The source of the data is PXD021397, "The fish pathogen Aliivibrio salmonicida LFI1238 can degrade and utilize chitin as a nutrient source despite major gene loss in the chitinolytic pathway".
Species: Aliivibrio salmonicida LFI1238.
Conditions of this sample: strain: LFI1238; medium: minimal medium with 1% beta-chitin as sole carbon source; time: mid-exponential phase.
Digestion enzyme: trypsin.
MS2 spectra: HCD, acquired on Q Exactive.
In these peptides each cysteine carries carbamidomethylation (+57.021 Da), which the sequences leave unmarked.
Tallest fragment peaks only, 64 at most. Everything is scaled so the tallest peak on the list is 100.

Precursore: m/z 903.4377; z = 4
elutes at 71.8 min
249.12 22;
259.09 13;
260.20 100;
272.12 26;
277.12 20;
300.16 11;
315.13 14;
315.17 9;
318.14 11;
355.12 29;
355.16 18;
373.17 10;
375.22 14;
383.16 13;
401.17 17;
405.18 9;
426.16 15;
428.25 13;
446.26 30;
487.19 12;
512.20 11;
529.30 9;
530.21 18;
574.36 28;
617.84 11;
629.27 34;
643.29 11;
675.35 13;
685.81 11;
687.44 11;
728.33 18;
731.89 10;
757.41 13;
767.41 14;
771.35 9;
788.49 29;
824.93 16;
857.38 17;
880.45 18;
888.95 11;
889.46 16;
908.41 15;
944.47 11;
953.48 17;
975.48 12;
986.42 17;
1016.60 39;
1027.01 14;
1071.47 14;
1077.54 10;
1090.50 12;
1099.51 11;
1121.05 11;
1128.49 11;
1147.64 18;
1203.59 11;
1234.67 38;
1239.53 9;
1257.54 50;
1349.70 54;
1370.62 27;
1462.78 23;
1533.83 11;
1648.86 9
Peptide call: N(+0.98)GVEEIQHYGELSTFEQDALDSMLDTLKADIK, very high, 98%
Modified residues: deamidation on N1; Elemental formula: C156H244N38O58S; Mass error: +5.1 ppm; Bonds covered: 27 of 31; Protein: Malate dehydrogenase (mdh, B6EL39); Position in protein: 273-304; Precursor neutral mass: 3609.722 Da; Stretches of unproven order: N1-V3, L24-D25, I31-K32
Labelled peaks: 249.12 int. TF, 259.09 int. EE, 260.20 y2, 272.12 b3, 277.12 int. FE, 300.16 int. GEL, 315.13 int. QDA, 315.17 int. KAD, 373.17 a4, 375.22 y3, 383.16 b4-H2O, 401.17 b4, 405.18 int. FEQ, 428.25 y4-H2O, 446.26 y4, 487.19 int. HYGE, 512.20 b5-H2O, 530.21 b5, 574.36 y5, 617.84 y11^2, 629.27 b11^2, 643.29 b6, 675.35 y12^2, 685.81 b12^2, 687.44 y6, 731.89 y13^2, 767.41 y14^2, 771.35 b7, 788.49 y7, 824.93 y15^2, 880.45 y16-NH3^2, 888.95 y16^2, 889.46 y16^2 isotope, 908.41 b8, 944.47 y17-H2O^2, 953.48 y17^2, 1016.60 y9, 1027.01 y18^2, 1071.47 b9, 1077.54 y19^2, 1121.05 y20^2, 1128.49 b10, 1147.64 y10, 1234.67 y11, 1239.53 b11-H2O, 1257.54 b11, 1349.70 y12, 1370.62 b12, 1462.78 y13, 1533.83 y14, 1648.86 y15